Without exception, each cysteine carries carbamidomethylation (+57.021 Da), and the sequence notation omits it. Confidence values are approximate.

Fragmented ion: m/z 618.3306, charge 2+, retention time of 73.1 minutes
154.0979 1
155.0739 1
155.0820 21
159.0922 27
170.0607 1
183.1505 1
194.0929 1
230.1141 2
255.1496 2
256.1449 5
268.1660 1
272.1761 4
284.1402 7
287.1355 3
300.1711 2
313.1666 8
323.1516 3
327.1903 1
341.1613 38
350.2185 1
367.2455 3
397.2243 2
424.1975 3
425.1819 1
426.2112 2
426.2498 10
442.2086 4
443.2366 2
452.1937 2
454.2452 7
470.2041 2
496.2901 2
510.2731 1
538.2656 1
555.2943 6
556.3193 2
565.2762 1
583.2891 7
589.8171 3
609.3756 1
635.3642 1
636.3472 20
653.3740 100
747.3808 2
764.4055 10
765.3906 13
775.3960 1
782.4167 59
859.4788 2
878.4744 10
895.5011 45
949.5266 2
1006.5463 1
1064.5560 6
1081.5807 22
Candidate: GPWLEPLRGPN [firm, 99%]
Modifications: none
Elemental formula: C57H86N16O15
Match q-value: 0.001
From protein: Photosystem II CP43 reaction center protein (psbC, P10898)
Protein positions: 351-361
Protein's organism: Chlamydomonas reinhardtii
Termini: one end was not made by the enzyme
Assignments: 155.08 -> b2, 159.09 -> imm(W), 230.11 -> y2, 256.14 -> int. PW-CO, 272.18 -> int. WL-CO, 284.14 -> int. PW, 287.14 -> y3, 300.17 -> int. WL, 313.17 -> a3, 323.15 -> b3-H2O, 327.19 -> y6^2, 341.16 -> b3, 367.25 -> int. PLR, 397.22 -> int. PWL, 426.21 -> y4-NH3, 426.25 -> a4, 443.24 -> y4, 454.25 -> b4, 496.29 -> int. EPLR, 555.29 -> a5, 556.32 -> y5, 565.28 -> b5-H2O, 583.29 -> b5, 589.82 -> y10^2, 636.35 -> y6-NH3, 653.37 -> y6, 764.41 -> y7-H2O, 765.39 -> y7-NH3, 782.42 -> y7, 878.47 -> y8-NH3, 895.50 -> y8, 949.53 -> b8, 1006.55 -> b9, 1064.56 -> y9-NH3, 1081.58 -> y9

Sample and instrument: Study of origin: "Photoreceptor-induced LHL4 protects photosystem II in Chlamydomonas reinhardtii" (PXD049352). The sample analysed here came from Chlamydomonas reinhardtii. Digestion was done with trypsin. The peptides were measured on Orbitrap Exploris 480.